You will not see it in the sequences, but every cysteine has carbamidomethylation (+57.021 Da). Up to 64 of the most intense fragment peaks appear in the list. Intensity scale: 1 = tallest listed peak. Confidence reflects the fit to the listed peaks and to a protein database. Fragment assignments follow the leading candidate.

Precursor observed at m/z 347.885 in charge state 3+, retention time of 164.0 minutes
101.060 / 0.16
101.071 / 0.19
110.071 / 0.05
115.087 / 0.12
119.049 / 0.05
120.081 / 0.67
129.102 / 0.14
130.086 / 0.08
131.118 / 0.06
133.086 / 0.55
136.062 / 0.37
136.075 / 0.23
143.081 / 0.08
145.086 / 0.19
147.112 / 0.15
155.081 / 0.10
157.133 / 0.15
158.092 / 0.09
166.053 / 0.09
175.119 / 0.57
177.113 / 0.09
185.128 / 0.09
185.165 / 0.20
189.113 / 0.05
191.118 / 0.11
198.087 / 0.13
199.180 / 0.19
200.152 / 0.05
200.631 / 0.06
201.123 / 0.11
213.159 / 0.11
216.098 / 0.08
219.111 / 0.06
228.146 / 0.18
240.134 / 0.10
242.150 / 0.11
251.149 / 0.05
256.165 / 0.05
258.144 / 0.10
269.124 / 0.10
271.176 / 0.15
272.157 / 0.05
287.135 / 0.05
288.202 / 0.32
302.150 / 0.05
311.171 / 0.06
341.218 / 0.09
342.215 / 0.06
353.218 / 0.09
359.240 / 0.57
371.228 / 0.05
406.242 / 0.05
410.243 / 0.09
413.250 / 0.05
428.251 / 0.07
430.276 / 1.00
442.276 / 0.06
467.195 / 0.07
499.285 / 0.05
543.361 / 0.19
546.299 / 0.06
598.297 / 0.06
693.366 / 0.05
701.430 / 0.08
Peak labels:
| m/z | ion |
|---|---|
| 175.119 | y1 |
| 288.202 | y2 |
| 359.240 | y3 |
| 430.276 | y4 |
| 543.361 | y5 |
| 701.430 | y7 |
| 213.159 | b2 |
| 341.218 | b3 |
| 428.251 | b4 |
| 499.285 | b5 |
| 158.092 | y1-NH3 |
| 271.176 | y2-NH3 |
| 413.250 | y4-NH3 |
| 406.242 | y8-H2O^2+ |
| 410.243 | b4-H2O |
| 185.165 | a2 |
| 256.165 | int. ALA |
| 269.124 | int. QSA-H2O |
| 287.135 | int. QSA |
| 101.071 | immonium Q |
Ranked matches:
- VLQSALAAIR - 99%
Modified residues: none; Molecular formula: C46H84N14O13; Monoisotopic mass: 1040.6342 Da; Intensity explained: 43%; Bonds covered: 8 of 9; Protein: Interleukin enhancer-binding factor 2 (ILF2, Q12905); Location: 197-206; Measured neutral mass: 1040.633 Da; Order taken from the database: V1-L2

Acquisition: Biological source: Homo sapiens. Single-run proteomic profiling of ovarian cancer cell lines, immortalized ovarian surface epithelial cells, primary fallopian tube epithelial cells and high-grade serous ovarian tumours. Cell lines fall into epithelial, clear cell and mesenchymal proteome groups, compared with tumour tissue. Conditions of this sample: material: cell line; strain: TYKNUCP. Enzymatic digestion was performed using trypsin. The experiment used HCD for fragmentation.